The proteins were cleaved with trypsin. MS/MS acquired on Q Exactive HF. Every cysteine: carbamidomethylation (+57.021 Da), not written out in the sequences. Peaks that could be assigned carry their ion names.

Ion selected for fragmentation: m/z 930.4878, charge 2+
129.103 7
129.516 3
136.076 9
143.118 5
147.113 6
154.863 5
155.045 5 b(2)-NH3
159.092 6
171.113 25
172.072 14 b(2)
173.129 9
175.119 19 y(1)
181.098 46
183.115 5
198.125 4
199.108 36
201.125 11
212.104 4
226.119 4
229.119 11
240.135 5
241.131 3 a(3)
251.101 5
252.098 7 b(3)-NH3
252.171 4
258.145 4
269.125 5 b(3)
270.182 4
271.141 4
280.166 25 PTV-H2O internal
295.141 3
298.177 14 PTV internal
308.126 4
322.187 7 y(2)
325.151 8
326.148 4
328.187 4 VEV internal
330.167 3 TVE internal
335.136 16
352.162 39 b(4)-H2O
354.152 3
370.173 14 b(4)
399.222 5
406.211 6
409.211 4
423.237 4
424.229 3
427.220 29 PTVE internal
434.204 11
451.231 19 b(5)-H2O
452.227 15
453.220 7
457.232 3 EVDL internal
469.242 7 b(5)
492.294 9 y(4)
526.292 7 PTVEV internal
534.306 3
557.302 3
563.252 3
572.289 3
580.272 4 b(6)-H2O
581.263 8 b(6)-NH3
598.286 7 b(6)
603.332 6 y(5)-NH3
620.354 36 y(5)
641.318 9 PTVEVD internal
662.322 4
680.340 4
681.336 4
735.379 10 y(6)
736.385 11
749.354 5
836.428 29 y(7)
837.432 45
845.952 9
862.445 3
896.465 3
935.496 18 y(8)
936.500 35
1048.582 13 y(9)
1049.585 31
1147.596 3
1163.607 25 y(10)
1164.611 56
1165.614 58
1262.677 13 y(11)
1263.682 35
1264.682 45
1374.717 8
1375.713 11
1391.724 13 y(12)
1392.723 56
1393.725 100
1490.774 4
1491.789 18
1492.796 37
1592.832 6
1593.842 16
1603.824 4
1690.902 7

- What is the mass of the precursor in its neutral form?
  Result 1858.961 Da; calc: (m/z − 1.00728) × 2.

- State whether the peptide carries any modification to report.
  No modification to report.

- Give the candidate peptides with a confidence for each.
  GNPTVEVDLVTDQGLFR 99%

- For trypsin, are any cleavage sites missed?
  No.